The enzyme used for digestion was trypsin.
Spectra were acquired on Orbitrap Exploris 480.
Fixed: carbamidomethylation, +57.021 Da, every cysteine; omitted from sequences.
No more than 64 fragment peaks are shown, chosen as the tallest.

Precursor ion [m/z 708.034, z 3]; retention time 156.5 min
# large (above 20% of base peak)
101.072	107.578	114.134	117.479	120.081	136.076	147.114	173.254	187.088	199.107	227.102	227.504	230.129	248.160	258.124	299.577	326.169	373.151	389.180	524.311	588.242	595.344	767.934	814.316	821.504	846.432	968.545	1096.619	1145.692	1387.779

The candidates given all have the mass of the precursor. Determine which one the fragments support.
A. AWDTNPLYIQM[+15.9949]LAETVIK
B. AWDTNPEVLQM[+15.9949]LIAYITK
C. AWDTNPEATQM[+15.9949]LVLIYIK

Candidate B: AWDTNPEVLQM[+15.9949]LIAYITK. Matched b and y ions per candidate: 5 for A, 11 for B and 5 for C.

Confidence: 0.99
Fragment matches: 147.114 = y1+ | 248.160 = y2+ | 524.311 = y4+ | 595.344 = y5+ | 821.504 = y7+ | 968.545 = y8+ | 1096.619 = y9+ | 767.934 = y13++ | 258.124 = b2+ | 373.151 = b3+ | 588.242 = b5+ | 1145.692 = y10-CH4SO+ | 230.129 = a2+ | 199.107 = internal-PE-CO | 227.102 = internal-PE | 326.169 = internal-PEV | 101.072 = immonium Q | 136.076 = immonium Y